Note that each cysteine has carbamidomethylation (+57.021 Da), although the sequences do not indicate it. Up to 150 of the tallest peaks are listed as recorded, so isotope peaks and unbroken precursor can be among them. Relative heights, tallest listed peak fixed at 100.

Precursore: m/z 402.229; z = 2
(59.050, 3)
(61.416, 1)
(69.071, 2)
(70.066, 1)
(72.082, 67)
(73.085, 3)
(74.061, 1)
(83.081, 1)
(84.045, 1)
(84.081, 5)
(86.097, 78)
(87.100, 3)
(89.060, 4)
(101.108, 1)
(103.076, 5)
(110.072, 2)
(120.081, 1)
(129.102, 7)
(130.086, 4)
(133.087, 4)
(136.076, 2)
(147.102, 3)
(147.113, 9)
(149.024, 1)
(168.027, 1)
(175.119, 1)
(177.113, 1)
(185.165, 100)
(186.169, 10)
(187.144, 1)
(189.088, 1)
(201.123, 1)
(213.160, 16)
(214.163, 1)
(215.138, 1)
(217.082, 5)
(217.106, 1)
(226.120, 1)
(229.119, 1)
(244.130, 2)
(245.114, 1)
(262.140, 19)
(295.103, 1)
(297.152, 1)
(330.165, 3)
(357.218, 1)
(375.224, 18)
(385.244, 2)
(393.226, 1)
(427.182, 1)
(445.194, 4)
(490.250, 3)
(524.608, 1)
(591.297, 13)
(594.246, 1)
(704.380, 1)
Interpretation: VITDLDK (confident, 98%)
Mods: none | Chemical formula: C35H62N8O13 | Monoisotopic mass: 802.4436 Da | Matched intensity: 91% | Bond coverage: 6 of 6 | Order not shown by the fragments: none
Ions assigned: y1 at 147.113; y2 at 262.140; y3 at 375.224; y4 at 490.250; y5 at 591.297; y6 at 704.380; b2 at 213.160; y1-H2O at 129.102; y1-NH3 at 130.086; y2-H2O at 244.130; y2-NH3 at 245.114; y3-H2O at 357.218; a2 at 185.165; parent-H2O^2 at 393.226; IT-CO internal at 187.144; TD-CO internal at 189.088; DL-CO internal at 201.123; IT internal at 215.138; TD internal at 217.082; DL internal at 229.119; ITD internal at 330.165; TDLD internal at 445.194; Imm-V at 72.082; Imm-T at 74.061; Imm-K-NH3 at 84.081; Imm-L/I at 86.097; Imm-K at 101.108; Imm-V iso1 at 73.085; Imm-L/I iso1 at 87.100; a2 iso1 at 186.169; b2 iso1 at 214.163

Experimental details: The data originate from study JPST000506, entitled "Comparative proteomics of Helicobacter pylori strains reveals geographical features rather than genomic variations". Recorded for this sample: organism: Helicobacter pylori. Digestion: trypsin.